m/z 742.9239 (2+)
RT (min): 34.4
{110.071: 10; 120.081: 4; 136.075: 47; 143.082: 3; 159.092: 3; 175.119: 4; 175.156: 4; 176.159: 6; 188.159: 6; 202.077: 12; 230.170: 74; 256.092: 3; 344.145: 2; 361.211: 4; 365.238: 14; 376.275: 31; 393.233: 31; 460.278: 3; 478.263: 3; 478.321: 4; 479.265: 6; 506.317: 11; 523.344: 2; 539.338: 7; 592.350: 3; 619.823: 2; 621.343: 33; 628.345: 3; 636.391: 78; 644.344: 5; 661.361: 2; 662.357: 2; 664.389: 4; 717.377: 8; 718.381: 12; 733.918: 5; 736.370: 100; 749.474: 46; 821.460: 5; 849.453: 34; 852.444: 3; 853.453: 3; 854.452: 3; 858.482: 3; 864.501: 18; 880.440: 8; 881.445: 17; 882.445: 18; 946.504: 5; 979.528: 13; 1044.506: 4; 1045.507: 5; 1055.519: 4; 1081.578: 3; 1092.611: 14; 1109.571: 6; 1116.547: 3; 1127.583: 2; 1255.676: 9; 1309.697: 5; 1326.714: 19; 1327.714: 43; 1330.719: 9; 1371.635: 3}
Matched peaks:
376.275  y1 +K(tmt)
539.338  y2 +Y
636.391  y3 +P
749.474  y4 +L
864.501  y5 +D
979.528  y6 +D
1092.611  y7 +L
393.233  b1 +(tmt)-Y
506.317  b2 +L
621.343  b3 +D
736.370  b4 +D
849.453  b5 +L
946.504  b6 +P
1109.571  b7 +Y
365.238  a1
478.321  a2
821.460  a5
1081.578  a7
733.918  prec-18^2
344.145  int. LDD
136.075  immonium Y
230.170  intact tag
Proposed sequence: (tmt)-YLDDLPYK(tmt)
Estimated confidence: very strong, 99%
Other possibilities: none close
Chemical formula: C65[13C]8H111N11[15N]2O19 | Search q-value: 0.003 | Measured neutral mass: 1483.833 Da

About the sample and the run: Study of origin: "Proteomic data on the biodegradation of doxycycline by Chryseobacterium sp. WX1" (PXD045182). The biological material was derived from Chryseobacterium sp. P567. Experimental condition: strain: WX1; material: cells; time: 24 h; medium: doxycycline degradation medium. Protease: trypsin. Peptides were fragmented with HCD and the spectra were recorded on Orbitrap Exploris 480.